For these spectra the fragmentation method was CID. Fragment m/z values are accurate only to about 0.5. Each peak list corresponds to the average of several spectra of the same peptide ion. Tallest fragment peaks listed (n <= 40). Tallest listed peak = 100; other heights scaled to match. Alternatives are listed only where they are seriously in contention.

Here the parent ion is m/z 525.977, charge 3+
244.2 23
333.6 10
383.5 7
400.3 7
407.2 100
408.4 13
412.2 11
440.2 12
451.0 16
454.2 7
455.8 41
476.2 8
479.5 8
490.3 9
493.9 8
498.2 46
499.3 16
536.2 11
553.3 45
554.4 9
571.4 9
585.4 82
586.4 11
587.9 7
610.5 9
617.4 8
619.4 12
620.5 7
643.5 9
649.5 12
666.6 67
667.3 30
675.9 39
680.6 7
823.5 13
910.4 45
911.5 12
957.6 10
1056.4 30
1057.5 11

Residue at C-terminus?
Lysine, K.

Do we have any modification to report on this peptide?
Affirmative: oxidation on M9.

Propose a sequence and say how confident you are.
ILLNVISGM[+15.9949]VIYPK 0.99

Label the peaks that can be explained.
244.2 is y2; 407.2 is y3; 619.4 is y5; 823.5 is y7; 412.2 is y7^2; 910.4 is y8; 455.8 is y8^2; 454.2 is b4; 553.3 is b5; 957.6 is b9; 479.5 is b9^2; 585.4 is b11^2; 649.5 is b6-NH3; 408.4 is y3 iso1; 554.4 is b5 iso1; 911.5 is y8 iso1

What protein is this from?
Adenylosuccinate lyase (ade8, O60105), residues 351 to 364.